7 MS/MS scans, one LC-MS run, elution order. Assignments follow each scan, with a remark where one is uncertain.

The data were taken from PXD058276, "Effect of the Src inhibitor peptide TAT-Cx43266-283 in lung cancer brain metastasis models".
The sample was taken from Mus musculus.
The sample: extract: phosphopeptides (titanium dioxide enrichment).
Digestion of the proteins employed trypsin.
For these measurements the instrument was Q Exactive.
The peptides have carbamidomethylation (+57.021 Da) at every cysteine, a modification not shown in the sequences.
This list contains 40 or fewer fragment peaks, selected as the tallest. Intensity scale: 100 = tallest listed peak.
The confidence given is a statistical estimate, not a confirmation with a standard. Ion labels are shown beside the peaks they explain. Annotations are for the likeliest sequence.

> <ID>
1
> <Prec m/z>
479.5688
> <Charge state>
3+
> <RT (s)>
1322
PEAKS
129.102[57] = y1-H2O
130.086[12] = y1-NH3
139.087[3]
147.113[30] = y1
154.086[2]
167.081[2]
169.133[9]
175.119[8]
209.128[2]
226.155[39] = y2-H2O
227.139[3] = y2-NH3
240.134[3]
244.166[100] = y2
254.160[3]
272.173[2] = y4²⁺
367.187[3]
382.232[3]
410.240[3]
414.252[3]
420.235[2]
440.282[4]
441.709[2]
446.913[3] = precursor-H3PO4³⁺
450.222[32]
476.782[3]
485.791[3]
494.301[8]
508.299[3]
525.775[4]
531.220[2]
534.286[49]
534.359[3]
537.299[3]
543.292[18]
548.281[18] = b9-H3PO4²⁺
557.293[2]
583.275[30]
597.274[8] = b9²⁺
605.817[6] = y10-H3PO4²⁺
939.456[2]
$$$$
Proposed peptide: KM[Oxidation]DKT[Phospho]PPWLPK
Confidence in the match: 40%

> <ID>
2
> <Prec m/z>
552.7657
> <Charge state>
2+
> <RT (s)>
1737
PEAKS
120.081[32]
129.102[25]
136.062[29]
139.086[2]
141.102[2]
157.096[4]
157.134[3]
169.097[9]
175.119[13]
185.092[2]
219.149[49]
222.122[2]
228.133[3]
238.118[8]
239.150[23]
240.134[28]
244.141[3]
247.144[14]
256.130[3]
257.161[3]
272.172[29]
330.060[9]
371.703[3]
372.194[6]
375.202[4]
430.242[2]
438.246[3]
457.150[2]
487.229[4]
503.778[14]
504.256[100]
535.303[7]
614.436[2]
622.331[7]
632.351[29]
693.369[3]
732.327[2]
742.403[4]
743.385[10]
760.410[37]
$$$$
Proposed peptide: none found

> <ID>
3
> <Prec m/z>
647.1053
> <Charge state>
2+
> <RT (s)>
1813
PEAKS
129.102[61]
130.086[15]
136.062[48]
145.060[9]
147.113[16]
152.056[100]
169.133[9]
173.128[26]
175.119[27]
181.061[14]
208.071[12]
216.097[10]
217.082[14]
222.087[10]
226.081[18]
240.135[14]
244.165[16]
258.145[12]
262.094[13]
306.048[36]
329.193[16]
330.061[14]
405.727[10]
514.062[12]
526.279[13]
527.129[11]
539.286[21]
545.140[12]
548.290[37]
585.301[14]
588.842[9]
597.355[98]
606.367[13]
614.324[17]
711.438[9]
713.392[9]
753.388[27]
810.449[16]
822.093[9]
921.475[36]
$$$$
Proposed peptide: unknown

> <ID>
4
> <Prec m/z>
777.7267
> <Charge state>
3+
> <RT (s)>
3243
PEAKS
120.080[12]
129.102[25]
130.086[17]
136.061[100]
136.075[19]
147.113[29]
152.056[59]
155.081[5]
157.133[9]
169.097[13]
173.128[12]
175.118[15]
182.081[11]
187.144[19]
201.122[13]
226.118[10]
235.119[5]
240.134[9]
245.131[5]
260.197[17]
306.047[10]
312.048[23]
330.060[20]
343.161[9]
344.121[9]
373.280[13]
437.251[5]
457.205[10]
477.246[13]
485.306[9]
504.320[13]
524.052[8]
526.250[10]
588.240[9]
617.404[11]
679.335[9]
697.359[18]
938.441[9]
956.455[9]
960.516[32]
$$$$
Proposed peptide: unassigned

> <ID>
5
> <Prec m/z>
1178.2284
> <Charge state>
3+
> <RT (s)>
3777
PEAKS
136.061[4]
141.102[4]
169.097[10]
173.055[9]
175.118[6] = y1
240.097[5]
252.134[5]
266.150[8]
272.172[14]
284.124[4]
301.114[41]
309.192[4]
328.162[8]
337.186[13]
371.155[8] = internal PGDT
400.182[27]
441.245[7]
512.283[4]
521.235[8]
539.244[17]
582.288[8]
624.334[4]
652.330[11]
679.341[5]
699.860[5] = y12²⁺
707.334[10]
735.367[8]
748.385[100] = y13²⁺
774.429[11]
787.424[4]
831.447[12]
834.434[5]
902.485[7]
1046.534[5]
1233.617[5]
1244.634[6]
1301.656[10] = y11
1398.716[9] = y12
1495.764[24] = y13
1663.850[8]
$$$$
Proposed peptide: M[Oxidation]PM[Oxidation]WSSYTVHKPGDTSSLPPTVPDCLRADVR
Confidence in the match: 55%

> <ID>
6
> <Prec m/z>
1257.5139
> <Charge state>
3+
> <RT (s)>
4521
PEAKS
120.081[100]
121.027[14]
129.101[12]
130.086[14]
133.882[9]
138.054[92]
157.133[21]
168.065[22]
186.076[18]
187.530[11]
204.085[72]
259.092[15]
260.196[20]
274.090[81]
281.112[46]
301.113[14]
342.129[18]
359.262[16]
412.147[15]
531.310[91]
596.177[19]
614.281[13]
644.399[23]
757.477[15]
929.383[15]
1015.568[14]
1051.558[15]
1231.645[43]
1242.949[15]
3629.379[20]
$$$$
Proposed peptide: unassigned

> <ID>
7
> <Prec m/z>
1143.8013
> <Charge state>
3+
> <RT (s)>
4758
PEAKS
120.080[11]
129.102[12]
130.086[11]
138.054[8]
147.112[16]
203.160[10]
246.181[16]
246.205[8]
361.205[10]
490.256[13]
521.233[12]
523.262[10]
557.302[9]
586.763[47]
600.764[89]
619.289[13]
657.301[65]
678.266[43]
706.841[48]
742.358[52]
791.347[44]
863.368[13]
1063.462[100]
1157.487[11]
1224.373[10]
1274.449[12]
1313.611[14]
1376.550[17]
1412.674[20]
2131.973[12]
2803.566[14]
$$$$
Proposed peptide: unassigned